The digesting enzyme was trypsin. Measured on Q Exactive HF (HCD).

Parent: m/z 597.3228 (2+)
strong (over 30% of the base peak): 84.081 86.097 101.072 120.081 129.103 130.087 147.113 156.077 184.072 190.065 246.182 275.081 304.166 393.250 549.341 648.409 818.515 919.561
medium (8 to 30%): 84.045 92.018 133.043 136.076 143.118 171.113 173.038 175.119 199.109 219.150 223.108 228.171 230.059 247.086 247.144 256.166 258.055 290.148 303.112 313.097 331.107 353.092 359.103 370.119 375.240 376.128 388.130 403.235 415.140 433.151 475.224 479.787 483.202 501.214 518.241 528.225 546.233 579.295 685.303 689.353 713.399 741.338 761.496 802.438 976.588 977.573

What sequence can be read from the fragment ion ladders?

For the precursor at m/z 597.3228 in charge state 2+, the neutral mass is 1192.631 Da.

y series, C-terminal residue first, counted from water plus a proton (19.018):
y1 147.113: +128.095 = K
y2 246.182: +99.069 = V
y3 393.250: +147.068 = F
y? 549.341: +156.091 = a gap that fits R, or G + V (order open)
y? 648.409: +99.068 = V
y? 761.496: +113.087 = L/I
y? 818.515: +57.019 = G
y? 919.561: +101.046 = T
y? 976.588: +57.027 = G
MH+ minus the last y ion: 217.05 = C(+57.02) with the terminal +57.02

b ions in order from the N-terminus, measured from a proton (1.007):
b2 275.081: +274.074 = a gap that fits C(+57.02) + N (order open)
b3 376.128: +101.047 = T
b4 433.151: +57.023 = G
b5 546.233: +113.082 = L/I

These singly charged ions give only part of the sequence: (+57.02)-C(+57.02)GTGLV(156.091 Da)FVK. Mass does not tell L from I, so L stands for either.

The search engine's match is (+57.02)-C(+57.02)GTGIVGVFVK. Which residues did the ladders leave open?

Gap 156.091 -> GV (156.090)
Whole peptide: calculated 1192.627 Da, measured 1192.631.

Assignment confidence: highly likely, 90%
Annotated peaks:
* 86.097 = Imm-L/I
* 147.113 = y1
* 648.409 = y6
* 120.081 = Imm-F
* 275.081 = b2
* 393.250 = y3
* 549.341 = y5
* 190.065 = a1
* 129.103 = y1-H2O
* 246.182 = y2
* 818.515 = y8
* 130.087 = y1-NH3
* 304.166 = int. GVF
* 84.081 = Imm-K-NH3
* 919.561 = y9
* 433.151 = b4
* 247.086 = a2
* 403.235 = int. VGVF
* 976.588 = y10
* 415.140 = b4-H2O
* 761.496 = y7
* 219.150 = int. VF-CO
* 375.240 = y3-H2O
* 171.113 = int. GI
* 518.241 = a5
* 256.166 = int. VGV
* 376.128 = b3
* 546.233 = b5
* 247.144 = int. VF
* 133.043 = Imm-C(cam)
* 143.118 = int. GI-CO
* 479.787 = y10-H2O++
* 528.225 = b5-H2O
* 228.171 = y2-H2O